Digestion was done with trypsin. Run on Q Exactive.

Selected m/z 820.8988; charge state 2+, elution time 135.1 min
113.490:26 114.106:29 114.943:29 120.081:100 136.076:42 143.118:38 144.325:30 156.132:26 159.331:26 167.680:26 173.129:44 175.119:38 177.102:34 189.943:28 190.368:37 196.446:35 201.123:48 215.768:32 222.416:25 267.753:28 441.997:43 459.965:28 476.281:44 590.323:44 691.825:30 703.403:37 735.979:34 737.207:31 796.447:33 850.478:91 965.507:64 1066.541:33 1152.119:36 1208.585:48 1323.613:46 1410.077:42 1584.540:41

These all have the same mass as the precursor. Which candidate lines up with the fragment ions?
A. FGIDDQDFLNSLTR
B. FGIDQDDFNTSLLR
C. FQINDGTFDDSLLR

Answer: A
The number of matched b and y ions is 8 for A, 6 for B and 1 for C.

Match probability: 99%
Annotated peaks: 120.081 Imm-F; 850.478 y7; 965.507 y8; 1208.585 y10; 1323.613 y11; 476.281 y4; 590.323 y5; 175.119 y1; 703.403 y6; 177.102 a2